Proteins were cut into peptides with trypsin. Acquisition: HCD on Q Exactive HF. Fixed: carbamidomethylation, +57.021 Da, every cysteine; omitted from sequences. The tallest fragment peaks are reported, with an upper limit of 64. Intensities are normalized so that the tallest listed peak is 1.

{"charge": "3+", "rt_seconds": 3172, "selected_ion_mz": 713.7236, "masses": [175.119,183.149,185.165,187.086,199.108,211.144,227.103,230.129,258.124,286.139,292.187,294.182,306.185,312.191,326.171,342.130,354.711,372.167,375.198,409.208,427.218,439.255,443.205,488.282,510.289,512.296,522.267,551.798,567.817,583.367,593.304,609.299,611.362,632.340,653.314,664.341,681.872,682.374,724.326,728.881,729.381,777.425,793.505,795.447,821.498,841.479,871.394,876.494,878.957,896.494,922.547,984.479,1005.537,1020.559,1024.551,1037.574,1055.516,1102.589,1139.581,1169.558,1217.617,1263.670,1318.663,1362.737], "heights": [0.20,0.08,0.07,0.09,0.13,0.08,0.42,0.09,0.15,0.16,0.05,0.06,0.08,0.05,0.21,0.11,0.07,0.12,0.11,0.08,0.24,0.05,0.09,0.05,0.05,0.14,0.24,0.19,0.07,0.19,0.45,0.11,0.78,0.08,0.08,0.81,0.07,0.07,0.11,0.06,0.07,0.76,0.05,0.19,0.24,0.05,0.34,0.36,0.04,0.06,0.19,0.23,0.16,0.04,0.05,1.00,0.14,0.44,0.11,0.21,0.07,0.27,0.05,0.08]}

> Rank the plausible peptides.
  RLQNVPLTDPEVIAAFAER 99%

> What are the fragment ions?
175.119 y1
183.149 int PL-CO
199.108 int PE-CO
211.144 int PL
227.103 int PE
294.182 int PLT-H2O
306.185 b5^2
312.191 int PLT
326.171 int PEV
342.130 int DPE
354.711 b6^2
375.198 y3
427.218 int PLTD
439.255 int PEVI
510.289 b9-H2O^2
512.296 b4
522.267 y4
551.798 y10^2
567.817 b10^2
583.367 a5
593.304 y5
611.362 b5
632.340 b11^2
653.314 int PLTDPE
664.341 y6
681.872 b12^2
682.374 b12^2 iso1
777.425 y7
793.505 a7
821.498 b7
876.494 y8
922.547 b8
1005.537 y9
1037.574 b9
1102.589 y10
1217.617 y11
1263.670 b11
1318.663 y12
1362.737 b12
Likely also present: GDLVGELGFIDQTPHSLSVR, charge 3, m/z 714.04; its peaks: b3 286.139, y7 795.447, y8 896.494, y9 1024.551, y10 1139.581